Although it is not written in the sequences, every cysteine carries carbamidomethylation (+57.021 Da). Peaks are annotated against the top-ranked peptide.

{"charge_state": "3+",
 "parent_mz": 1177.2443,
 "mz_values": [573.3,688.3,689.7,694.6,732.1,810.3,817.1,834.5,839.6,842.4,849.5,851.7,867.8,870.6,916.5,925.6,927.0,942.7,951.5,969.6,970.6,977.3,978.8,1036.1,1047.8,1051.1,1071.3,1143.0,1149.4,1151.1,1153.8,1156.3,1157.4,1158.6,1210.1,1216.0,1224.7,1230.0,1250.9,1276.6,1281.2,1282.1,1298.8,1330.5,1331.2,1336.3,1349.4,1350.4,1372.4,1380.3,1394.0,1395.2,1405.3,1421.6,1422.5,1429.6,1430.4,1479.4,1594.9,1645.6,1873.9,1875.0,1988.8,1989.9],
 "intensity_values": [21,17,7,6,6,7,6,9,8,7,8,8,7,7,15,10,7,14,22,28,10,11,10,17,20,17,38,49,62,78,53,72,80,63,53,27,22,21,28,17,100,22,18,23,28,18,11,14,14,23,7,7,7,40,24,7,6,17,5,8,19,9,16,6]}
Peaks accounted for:
573.3 y5+
688.3 y6+
916.5 y8+
1349.4 y12+
732.1 y13++
1281.2 y24++
1330.5 y25++
1380.3 y26++
1429.6 y27++
870.6 b8+
969.6 b9+
1153.8 b11+
1594.9 b15+
1372.4 b26++
1421.6 b27++
1479.4 b28++
1645.6 y15-NH3+
951.5 b9-H2O+
925.6 b18-H2O++
1298.8 b25-H2O++
970.6 b9+ M+1
Assignment: QETISLVVVPSNVDIATTEALSM[+15.9949]AQEVDPEGDR, high, 90%
Modifications: oxidation on M23
Calculated mass: 3528.7141 Da
Precursor error: -0.9 ppm
Matched intensity: 32%
Bond coverage: 12 of 32
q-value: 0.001
Observed mass: 3528.711 Da

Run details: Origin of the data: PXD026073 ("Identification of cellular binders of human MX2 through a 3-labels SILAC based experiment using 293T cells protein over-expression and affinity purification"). Taxon: Homo sapiens. Experimental condition: strain: 293T; material: cell lysate; extract: streptavidin affinity purification. enzyme=trypsin. The peptides were measured on LTQ Orbitrap Velos. Low-resolution MS/MS; allow 0.5 m/z on fragment masses.